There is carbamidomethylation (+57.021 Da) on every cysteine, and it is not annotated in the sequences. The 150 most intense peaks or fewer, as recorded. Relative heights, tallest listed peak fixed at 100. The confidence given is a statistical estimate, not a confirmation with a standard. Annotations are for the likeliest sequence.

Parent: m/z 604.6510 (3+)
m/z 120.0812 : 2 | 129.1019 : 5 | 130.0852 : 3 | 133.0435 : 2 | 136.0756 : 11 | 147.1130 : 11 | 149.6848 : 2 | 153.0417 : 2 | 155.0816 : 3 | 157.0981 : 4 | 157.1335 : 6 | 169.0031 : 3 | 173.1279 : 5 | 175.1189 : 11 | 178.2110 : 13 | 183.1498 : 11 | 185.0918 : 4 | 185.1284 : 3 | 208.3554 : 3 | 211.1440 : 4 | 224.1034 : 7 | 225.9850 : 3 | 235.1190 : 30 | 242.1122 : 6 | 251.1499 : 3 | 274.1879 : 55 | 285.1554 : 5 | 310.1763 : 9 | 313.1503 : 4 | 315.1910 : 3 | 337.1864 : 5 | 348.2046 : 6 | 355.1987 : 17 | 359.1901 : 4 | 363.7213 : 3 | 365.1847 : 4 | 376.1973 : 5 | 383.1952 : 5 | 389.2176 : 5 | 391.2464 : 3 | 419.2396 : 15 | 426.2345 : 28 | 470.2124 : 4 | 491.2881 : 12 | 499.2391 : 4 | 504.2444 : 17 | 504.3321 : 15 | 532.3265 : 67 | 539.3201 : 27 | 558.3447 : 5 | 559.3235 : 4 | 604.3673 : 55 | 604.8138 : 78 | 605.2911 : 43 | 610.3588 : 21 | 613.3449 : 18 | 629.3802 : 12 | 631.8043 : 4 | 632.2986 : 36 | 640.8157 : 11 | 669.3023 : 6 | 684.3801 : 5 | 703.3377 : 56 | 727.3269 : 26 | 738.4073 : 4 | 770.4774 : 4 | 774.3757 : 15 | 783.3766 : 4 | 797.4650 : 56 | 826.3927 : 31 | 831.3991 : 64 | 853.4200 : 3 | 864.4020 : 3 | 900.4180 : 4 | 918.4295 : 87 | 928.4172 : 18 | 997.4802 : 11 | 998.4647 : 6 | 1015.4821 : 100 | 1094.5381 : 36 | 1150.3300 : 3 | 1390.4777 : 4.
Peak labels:
175.12  y1
274.19  y2
389.22  y3
504.24  y4
632.30  y5
703.34  y6
774.38  y7
831.40  y8
918.43  y9
1015.48  y10
640.82  y13^2+
185.13  b2
419.24  b4
532.33  b5
629.38  b6
315.19  b6^2+
363.72  b7^2+
797.47  b8
491.29  b10^2+
900.42  y9-H2O
997.48  y10-H2O
998.46  y10-NH3
499.24  y10-H2O^2+
631.80  y13-H2O^2+
157.13  a2
391.25  a4
504.33  a5
157.10  int. PS-CO
183.15  int. LP-CO
185.09  int. PS
211.14  int. LP
224.10  int. PSG-H2O
235.12  int. PH
242.11  int. PSG
251.15  int. HL
313.15  int. APSG
348.20  int. PHL
613.34  int. PHLPPA
Proposed peptide: LAPHLPPAPSGAAQDDVR [almost certain, 99%]
Modifications: none; Formula: C79H126N24O25; Monoisotopic mass: 1810.9326 Da; Precursor mass error: -0.8 ppm; Bonds covered: 15 of 17; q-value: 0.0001; Protein match: Proteasomal ubiquitin receptor ADRM1 homolog (LOC113501753, A0A7E5WDM3); Position in protein: 322-339; Measured neutral mass: 1810.931 Da

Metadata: The study's record names Spodoptera frugiperda and Trichoplusia ni. Sample details: strain: High Five; material: cells; extract: tryptic peptides, high pH reversed-phase prefractionated; method: MaxQuant Andromeda peak list, HCD FTMS. The digesting enzyme was trypsin. Where isotope peaks gave a fragment's charge, it was converted to its singly charged m/z.